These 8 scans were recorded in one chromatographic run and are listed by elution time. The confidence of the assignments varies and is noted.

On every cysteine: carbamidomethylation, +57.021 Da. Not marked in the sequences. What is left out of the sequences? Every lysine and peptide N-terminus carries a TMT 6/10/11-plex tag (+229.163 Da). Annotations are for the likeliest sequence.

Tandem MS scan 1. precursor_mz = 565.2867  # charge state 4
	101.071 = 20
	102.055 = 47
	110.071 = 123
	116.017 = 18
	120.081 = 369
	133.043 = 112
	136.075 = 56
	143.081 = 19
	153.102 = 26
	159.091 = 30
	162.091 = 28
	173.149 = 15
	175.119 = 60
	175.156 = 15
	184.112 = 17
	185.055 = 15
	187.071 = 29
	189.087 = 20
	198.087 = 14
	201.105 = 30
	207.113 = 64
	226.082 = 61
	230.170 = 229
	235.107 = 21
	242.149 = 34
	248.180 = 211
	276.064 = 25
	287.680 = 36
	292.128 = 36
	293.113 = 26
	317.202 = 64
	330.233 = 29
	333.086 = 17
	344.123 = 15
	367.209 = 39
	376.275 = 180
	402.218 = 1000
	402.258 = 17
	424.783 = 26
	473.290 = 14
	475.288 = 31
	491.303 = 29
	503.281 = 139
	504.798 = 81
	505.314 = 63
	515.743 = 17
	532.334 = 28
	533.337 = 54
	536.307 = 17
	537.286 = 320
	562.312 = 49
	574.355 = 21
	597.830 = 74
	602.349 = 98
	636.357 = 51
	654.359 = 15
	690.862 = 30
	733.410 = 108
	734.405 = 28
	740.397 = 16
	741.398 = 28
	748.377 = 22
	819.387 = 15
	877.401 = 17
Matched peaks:
376.275: y1
491.303: y2
424.783: y3++
504.798: y4++
562.312: y5++
597.830: y6++
690.862: y8++
748.377: y9++
317.202: b1
503.281: b2
602.349: b3
877.401: b5
473.290: y2-H2O
819.387: y10-H2O++
475.288: a2
574.355: a3
333.086: internal-CDG
102.055: Imm-E
133.043: Imm-C(cam)
159.091: Imm-W
230.170: whole tag
Interpretation: SWVCDGEADCKDK with an M+1 precursor (99%)

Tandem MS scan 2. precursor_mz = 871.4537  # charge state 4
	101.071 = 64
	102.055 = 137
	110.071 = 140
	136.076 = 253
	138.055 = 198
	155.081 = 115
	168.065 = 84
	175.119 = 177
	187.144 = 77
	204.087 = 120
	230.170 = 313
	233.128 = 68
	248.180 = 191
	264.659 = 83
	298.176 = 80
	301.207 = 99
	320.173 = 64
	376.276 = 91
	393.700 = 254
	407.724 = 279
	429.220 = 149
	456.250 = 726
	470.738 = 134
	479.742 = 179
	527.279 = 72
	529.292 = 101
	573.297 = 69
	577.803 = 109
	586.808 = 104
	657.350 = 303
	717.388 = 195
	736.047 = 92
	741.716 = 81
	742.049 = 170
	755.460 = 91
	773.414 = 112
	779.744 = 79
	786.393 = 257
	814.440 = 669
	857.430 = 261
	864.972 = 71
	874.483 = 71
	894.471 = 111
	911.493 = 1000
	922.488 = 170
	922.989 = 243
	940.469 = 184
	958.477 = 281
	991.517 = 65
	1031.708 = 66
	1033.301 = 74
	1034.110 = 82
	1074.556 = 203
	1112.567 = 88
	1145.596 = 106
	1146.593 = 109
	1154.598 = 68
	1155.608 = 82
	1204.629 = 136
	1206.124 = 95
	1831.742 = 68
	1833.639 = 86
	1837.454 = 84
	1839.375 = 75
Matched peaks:
175.119: y1
717.388: y7
814.440: y8
407.724: y8++
911.493: y9
456.250: y9++
1074.556: y10
1145.596: y11
573.297: y11++
301.207: b1
529.292: b4
657.350: b5
786.393: b6
857.430: b7
958.477: b8
864.972: b15++
922.488: b16++
741.716: b20+++
894.471: y9-NH3
1146.593: y22-NH3++
940.469: b8-H2O
1154.598: b10-H2O
155.081: internal-PG
298.176: internal-SPI
101.071: Imm-Q
102.055: Imm-E
110.071: Imm-H
136.076: Imm-Y
230.170: whole tag
742.049: b20+++ isotope
922.989: b16++ isotope
1155.608: b10-H2O isotope
Interpretation: AGNGQEATITVTVTRN(deam)HGANLAYPPGSTSPIR with an M+2 precursor (80%) / AGNGQEATITVTVTRNHGAN(deam)LAYPPGSTSPIR with an M+2 precursor (10%)

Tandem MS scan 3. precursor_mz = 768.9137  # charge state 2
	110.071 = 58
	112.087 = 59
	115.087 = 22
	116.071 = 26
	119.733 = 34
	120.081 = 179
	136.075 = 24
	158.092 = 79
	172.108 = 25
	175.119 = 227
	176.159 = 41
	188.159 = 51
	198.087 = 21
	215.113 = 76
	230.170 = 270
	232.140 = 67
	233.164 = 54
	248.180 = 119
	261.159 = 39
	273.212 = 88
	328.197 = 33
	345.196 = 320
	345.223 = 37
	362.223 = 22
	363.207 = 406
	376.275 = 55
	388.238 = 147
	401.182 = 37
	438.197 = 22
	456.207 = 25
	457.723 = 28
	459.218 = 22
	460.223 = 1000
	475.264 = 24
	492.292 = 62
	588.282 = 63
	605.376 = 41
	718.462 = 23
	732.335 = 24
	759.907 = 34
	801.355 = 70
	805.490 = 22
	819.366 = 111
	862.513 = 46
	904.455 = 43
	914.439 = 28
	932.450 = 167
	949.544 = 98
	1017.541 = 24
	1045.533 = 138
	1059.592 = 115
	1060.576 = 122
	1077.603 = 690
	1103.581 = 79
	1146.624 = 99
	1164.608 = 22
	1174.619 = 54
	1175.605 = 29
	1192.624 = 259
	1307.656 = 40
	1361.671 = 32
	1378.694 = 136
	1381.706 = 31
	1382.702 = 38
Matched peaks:
175.119: y1
232.140: y2
345.223: y3
492.292: y4
605.376: y5
718.462: y6
805.490: y7
862.513: y8
949.544: y9
1077.603: y10
345.196: b1
460.223: b2
588.282: b3
732.335: b5
819.366: b6
932.450: b7
1045.533: b8
158.092: y1-NH3
215.113: y2-NH3
328.197: y3-NH3
475.264: y4-NH3
1059.592: y10-H2O
1060.576: y10-NH3
1174.619: y11-H2O
1175.605: y11-NH3
801.355: b6-H2O
914.439: b7-H2O
904.455: a7
1017.541: a8
759.907: parent-H2O++
233.164: internal-LF-CO
261.159: internal-LF
112.087: Imm-R-NH3
120.081: Imm-F
230.170: whole tag
Interpretation: DN(deam)QSGSLLFIGR (99%)

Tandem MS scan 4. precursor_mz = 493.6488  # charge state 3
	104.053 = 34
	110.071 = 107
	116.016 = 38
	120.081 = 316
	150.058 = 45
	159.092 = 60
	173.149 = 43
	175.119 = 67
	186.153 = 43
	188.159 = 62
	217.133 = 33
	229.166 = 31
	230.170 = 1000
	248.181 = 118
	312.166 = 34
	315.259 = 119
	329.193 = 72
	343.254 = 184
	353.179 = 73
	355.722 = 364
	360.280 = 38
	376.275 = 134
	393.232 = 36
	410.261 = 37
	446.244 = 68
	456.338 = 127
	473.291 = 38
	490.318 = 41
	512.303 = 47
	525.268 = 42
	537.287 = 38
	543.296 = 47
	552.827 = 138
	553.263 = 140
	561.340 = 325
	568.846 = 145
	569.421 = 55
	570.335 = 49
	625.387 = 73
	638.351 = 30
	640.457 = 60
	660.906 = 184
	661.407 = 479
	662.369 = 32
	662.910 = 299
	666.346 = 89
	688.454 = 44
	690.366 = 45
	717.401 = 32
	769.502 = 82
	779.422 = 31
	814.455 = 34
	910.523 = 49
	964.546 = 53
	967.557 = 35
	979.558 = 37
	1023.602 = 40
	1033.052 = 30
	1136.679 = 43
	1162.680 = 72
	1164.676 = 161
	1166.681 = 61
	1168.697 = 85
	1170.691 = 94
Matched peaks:
376.275: y1
490.318: y2
688.454: y4
910.523: y6
1023.602: y7
512.303: y7++
1136.679: y8
568.846: y8++
343.254: b1
456.338: b2
569.421: b3
640.457: b4
473.291: y2-NH3
315.259: a1
230.170: whole tag
Interpretation: IIIAEVVNK and a sodium ion in place of a proton (+21.982 Da), position not fixed by the fragments (90%)

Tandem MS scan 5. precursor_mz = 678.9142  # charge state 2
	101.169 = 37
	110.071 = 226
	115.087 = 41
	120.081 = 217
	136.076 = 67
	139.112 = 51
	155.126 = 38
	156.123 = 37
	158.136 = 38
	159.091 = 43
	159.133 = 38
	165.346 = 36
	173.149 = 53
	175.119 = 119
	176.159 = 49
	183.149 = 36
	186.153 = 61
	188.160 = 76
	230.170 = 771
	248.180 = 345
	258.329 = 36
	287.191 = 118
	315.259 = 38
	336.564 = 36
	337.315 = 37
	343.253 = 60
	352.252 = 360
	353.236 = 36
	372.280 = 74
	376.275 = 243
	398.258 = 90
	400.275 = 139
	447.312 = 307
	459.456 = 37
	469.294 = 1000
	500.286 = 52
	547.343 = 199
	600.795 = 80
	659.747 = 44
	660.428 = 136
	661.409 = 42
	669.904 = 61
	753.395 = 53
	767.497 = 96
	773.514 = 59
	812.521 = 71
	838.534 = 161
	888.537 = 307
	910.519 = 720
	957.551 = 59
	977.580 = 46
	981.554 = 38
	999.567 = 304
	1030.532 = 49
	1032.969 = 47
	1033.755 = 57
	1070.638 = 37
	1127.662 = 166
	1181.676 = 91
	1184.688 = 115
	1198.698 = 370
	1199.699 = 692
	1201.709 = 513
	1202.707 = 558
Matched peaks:
376.275: y1
447.312: y2
957.551: y6
1070.638: y7
287.191: b1
400.275: b2
547.343: b3
660.428: b4
773.514: b5
910.519: b6
981.554: b7
372.280: a2
669.904: parent-H2O++
120.081: Imm-F
230.170: whole tag
Interpretation: GLFIIDAK plus a sodium ion in place of a proton (+21.982 Da), site not determined (90%)

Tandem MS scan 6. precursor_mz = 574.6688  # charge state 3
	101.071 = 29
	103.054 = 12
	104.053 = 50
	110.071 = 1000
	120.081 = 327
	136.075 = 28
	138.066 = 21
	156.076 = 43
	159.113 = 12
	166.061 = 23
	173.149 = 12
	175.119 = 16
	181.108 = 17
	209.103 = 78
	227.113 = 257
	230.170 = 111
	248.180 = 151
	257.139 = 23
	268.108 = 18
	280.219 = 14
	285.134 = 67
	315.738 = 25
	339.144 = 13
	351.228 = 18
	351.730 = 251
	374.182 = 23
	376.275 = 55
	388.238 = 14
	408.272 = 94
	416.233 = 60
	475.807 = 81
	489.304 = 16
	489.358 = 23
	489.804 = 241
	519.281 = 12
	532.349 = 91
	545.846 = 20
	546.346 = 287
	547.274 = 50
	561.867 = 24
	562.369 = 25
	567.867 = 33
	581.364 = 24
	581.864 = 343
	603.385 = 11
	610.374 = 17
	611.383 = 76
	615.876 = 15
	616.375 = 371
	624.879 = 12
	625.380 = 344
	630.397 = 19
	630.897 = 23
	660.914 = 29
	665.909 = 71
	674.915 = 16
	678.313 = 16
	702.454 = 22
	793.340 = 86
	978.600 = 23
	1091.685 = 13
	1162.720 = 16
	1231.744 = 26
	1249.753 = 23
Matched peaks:
227.113: y2
374.182: y3
702.454: b2
351.730: b2++
408.272: b3++
978.600: b4
489.804: b4++
1091.685: b5
546.346: b5++
1162.720: b6
581.864: b6++
1249.753: b7
625.380: b7++
674.915: b8++
209.103: y2-H2O
1231.744: b7-H2O
616.375: b7-H2O++
665.909: b8-H2O++
257.139: internal-FH-CO
285.134: internal-FH
110.071: Imm-H
120.081: Imm-F
136.075: Imm-Y
230.170: whole tag
Interpretation: KDLYLASVFHA (99%)

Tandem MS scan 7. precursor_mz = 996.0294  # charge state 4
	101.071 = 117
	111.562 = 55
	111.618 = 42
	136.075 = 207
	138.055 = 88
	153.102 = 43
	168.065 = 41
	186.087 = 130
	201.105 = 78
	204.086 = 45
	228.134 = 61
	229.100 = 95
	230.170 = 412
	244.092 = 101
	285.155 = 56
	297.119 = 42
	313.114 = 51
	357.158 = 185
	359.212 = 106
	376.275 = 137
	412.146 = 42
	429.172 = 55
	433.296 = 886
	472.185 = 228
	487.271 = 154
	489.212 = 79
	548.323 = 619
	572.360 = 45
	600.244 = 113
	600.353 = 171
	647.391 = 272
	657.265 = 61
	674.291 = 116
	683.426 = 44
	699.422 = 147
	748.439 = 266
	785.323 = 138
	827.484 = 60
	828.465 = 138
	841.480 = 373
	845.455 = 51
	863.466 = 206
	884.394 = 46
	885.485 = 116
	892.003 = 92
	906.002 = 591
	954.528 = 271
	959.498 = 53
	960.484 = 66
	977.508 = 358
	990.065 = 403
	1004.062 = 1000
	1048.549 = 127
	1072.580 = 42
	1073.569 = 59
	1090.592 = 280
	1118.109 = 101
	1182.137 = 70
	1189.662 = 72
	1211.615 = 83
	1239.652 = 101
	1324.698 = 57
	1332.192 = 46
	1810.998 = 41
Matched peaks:
376.275: y1
433.296: y2
548.323: y3
647.391: y4
748.439: y5
863.466: y6
977.508: y7
1090.592: y8
1189.662: y9
359.212: b1
487.271: b2
600.353: b3
699.422: b4
828.465: b5
885.485: b6
1048.549: b7
1211.615: b8
1324.698: b9
841.480: b10++
1810.998: b11
906.002: b11++
954.528: b12++
1004.062: b13++
1118.109: b15++
1182.137: b16++
1239.652: b17++
1332.192: b19++
845.455: y6-H2O
959.498: y7-H2O
960.484: y7-NH3
1072.580: y8-H2O
1073.569: y8-NH3
572.360: a3
186.087: internal-QG
201.105: internal-PM-CO
228.134: internal-QV
229.100: internal-PM
244.092: internal-QD
285.155: internal-GQV
357.158: internal-PMQ
429.172: internal-QDQG
472.185: internal-PMQD
600.244: internal-PMQDQ
657.265: internal-PMQDQG
683.426: internal-KEPV
101.071: Imm-Q
136.075: Imm-Y
230.170: whole tag
Interpretation: EQIVEGYYLKEPVPMQDQGQVLNDTVDGK with an M+1 precursor (98%)

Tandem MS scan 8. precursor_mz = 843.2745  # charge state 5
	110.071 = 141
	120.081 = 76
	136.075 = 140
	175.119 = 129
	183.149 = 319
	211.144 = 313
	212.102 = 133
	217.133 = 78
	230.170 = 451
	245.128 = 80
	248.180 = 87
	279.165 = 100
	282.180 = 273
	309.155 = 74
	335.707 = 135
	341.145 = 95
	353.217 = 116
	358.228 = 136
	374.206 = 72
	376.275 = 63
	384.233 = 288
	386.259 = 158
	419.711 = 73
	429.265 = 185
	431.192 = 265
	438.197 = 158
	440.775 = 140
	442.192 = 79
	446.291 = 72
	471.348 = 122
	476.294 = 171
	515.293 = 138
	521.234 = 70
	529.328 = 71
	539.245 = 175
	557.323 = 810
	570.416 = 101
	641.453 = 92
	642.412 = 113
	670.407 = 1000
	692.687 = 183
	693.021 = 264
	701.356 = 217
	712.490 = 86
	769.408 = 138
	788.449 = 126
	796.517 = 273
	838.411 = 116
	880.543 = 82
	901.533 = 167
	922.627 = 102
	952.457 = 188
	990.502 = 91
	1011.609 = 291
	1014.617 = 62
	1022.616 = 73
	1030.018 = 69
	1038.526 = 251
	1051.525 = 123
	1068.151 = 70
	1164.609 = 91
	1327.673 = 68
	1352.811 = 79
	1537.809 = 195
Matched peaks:
175.119: y1
515.293: y5
701.356: y7
838.411: y8
419.711: y8++
952.457: y9
1051.525: y10
1164.609: y11
1327.673: y12
1537.809: y14
769.408: y14++
1038.526: y19++
692.687: y19+++
358.228: b1
429.265: b2
557.323: b3
670.407: b4
880.543: b6
1022.616: b8
796.517: b11++
1011.609: b15++
1068.151: b16++
1030.018: y19-NH3++
529.328: a3
642.412: a4
183.149: internal-IP-CO
211.144: internal-IP
212.102: internal-PN
217.133: internal-PF-CO
245.128: internal-PF
282.180: internal-PLA
309.155: internal-PPN
341.145: internal-PNE
353.217: internal-PLAA
374.206: internal-PLY
431.192: internal-PFAD
438.197: internal-PPNE
442.192: internal-PNET
471.348: internal-IK
539.245: internal-PPNET
570.416: internal-VIK
641.453: internal-AVIK
110.071: Imm-H
120.081: Imm-F
136.075: Imm-Y
230.170: whole tag
693.021: y19+++ isotope
Interpretation: QAQIPLAAVIKPFADIPPNETPLYLVNHGESGPVR with an M+2 precursor (98%)

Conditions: Derived from Mus musculus. Conditions of this sample: material: primary lung fibroblasts; tmt channels: control, hypoosmotic, hyperosmotic, low temperature, high temperature (duplicates) mixed in one run. For digestion, trypsin was used. Which instrument and fragmentation? Q Exactive and HCD.